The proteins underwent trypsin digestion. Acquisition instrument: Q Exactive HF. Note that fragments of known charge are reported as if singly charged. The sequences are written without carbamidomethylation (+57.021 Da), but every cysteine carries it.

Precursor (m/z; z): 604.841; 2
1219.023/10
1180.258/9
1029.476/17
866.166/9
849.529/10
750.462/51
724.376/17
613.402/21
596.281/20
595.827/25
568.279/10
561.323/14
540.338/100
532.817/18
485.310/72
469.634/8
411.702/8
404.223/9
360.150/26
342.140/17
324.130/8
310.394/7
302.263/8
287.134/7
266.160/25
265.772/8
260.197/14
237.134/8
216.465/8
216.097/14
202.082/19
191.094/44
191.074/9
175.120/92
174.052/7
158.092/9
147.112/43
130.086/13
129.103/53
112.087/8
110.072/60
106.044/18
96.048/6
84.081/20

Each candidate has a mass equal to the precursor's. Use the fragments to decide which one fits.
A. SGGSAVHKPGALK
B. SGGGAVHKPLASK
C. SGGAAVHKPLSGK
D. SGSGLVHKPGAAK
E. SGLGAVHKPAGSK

Final answer: A, SGGSAVHKPGALK.

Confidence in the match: confident
Peak identities: 84.08 immonium K-NH3; 110.07 immonium H; 129.10 y1-H2O; 130.09 y1-NH3; 147.11 y1; 202.08 b3; 216.10 internal-GSA; 237.13 internal-VH; 260.20 y2; 266.16 internal-HK; 342.14 b5-H2O; 360.15 b5; 485.31 y5; 532.82 y11++; 561.32 y12++; 595.83 precursor-H2O++; 596.28 b7; 613.40 y6; 724.38 b8; 750.46 y7; 849.53 y8